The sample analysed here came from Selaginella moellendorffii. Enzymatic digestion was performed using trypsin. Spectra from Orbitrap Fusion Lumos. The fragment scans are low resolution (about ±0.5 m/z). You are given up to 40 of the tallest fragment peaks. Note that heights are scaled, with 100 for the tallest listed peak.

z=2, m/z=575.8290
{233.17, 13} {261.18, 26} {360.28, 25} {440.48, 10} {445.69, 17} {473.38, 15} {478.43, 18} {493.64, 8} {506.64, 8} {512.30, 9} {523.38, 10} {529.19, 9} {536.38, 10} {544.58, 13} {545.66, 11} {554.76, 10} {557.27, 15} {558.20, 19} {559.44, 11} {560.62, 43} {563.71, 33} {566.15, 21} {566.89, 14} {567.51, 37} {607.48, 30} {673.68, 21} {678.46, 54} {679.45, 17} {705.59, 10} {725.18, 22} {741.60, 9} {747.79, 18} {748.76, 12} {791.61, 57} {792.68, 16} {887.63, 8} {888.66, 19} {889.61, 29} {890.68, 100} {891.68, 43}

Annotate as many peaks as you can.
y(4) 478.43 | y(5) 607.48 | y(6) 678.46 | y(7) 791.61 | y(8) 890.68 | b(2) 261.18 | b(3) 360.28 | b(4) 473.38 | b(5) 544.58 | b(6) 673.68 | precursor-H2O²⁺ 566.89 | y(6) iso1 679.45 | y(7) iso1 792.68 | y(8) iso1 891.68

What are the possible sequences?
IFVLAEPSFK (confident, 99%)